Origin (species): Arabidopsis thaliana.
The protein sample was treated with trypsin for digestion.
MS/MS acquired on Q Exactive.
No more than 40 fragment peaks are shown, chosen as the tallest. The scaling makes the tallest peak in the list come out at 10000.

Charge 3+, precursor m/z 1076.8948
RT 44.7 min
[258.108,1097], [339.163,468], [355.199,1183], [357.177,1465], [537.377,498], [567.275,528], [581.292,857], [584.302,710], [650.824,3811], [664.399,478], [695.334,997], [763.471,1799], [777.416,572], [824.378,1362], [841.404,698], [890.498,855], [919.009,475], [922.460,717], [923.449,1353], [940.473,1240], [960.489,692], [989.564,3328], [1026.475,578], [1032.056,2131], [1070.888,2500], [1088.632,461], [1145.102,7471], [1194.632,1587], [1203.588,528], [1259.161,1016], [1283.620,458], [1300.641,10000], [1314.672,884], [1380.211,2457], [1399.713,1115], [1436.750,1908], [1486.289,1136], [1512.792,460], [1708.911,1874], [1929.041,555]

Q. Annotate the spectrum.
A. y11 at 1300.64, y20^2+ at 1145.10, y11^2+ at 650.82, prec-H2O^3+ at 1070.89, y24^2+ at 1380.21, y18^2+ at 1032.06, y25^2+ at 1436.75, y15 at 1708.91, y21^2+ at 1194.63, b3 at 357.18, b7-NH3 at 824.38, b8-NH3 at 923.45, b8 at 940.47, int. PEK at 355.20, y26^2+ at 1486.29, y12 at 1399.71, b2 at 258.11, y22^2+ at 1259.16, b6-NH3 at 695.33, y23-NH3^2+ at 1314.67, int. PEPEK at 581.29, b8-H2O at 922.46, b5 at 584.30, b7 at 841.40, y8 at 960.49, b17 at 1929.04, b5-NH3 at 567.28, y10 at 1203.59, int. PEKPVL at 664.40, y16^2+ at 919.01, b3-H2O at 339.16, y13 at 1512.79, y11-NH3 at 1283.62

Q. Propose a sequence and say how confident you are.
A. QEVLNQEVPEPEKPVLVPGWGQWTNVQK
Estimated confidence: almost certain

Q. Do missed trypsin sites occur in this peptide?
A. None.

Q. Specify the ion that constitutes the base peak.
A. Ion y11 is the peak at m/z 1300.641: the last 11 residues (PGWGQWTNVQK), charge 1+.

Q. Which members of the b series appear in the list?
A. b2, b3, b5, b7, b8 and b17.